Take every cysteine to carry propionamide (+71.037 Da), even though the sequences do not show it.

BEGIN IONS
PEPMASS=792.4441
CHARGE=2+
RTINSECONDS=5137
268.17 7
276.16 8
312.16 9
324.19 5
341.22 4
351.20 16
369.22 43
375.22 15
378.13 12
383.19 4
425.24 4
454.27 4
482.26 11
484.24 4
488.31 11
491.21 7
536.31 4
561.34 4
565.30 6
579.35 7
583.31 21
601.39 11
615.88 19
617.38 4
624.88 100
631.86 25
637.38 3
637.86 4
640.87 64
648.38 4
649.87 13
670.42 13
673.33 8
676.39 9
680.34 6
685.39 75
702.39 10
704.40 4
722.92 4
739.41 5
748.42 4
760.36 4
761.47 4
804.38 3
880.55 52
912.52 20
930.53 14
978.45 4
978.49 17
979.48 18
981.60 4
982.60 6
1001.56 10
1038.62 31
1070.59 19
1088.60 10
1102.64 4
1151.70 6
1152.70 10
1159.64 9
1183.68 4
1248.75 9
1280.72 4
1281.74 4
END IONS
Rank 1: DVPLGTP(ox)LCIIVEK
Estimated confidence: 0.75
Lower-ranked matches: anything else [0.25]
Neutral mass: 1582.874 Da
Assigned peaks: int PLG 268.17 | y2+ 276.16 | b3+ 312.16 | int PLGT 369.22 | y3+ 375.22 | b4+ 425.24 | a5+ 454.27 | b5+ 482.26 | y4+ 488.31 | b6-H2O+ 565.30 | b6+ 583.31 | y5+ 601.39 | y12-H2O++ 676.39 | y12++ 685.39 | y8+ 1001.56 | y10+ 1159.64

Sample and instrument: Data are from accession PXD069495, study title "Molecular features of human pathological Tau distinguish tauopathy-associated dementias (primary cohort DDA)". The sample was obtained from Homo sapiens. The sample: material: cerebral cortex; clinical group: chronic traumatic encephalopathy; extract: sarkosyl-insoluble fraction. Proteins were cut into peptides with trypsin. The measurements were made on timsTOF Pro.